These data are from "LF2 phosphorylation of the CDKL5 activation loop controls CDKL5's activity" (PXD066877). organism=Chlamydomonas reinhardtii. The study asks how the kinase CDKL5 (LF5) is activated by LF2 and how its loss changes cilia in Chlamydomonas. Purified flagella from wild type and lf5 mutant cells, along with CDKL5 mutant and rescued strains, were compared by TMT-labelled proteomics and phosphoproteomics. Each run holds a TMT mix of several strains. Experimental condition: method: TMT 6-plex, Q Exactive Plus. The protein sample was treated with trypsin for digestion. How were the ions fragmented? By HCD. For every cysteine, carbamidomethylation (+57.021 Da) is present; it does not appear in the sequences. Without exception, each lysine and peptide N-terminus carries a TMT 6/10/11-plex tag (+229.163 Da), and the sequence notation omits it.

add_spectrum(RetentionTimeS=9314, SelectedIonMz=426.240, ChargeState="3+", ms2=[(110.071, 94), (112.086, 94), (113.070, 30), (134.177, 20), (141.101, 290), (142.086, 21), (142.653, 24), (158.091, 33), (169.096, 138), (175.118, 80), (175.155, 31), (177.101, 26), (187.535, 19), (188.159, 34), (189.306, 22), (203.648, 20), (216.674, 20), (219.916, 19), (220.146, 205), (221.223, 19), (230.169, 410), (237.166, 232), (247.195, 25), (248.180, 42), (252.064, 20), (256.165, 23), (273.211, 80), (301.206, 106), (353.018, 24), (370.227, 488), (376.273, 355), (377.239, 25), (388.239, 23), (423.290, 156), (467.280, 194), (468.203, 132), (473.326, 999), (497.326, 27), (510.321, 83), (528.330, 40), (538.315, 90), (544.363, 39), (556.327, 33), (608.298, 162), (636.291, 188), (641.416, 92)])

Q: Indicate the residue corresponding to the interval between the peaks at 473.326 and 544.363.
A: The observed gap, 71.037, agrees with the residue mass of alanine (A), 71.037.

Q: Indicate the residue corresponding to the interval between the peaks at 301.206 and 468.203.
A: The observed gap, 166.997, agrees with the residue mass of serine (S) with phosphorylation, 166.998.

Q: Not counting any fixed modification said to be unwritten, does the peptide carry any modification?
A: Yes, the following: phosphorylation on S2.

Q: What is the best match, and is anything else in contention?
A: AS(ph)PAPAPK
Conf.: 90%
Competing matches: nothing close

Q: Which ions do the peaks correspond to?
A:
y1 376.273
y2 473.326
y2++ 237.166
y3 544.363
y4 641.416
b1 301.206
b2 468.203
b4 636.291
b2-H3PO4 370.227
b3-H3PO4 467.280
b4-H3PO4 538.315
a1 273.211
a4 608.298
internal-PA-CO 141.101
internal-PA 169.096
intact tag 230.169

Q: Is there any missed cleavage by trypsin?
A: It has none.

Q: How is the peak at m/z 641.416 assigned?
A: The ion y4 gives the peak at m/z 641.416; it corresponds to the last 4 residues (PAPK), charge 1+.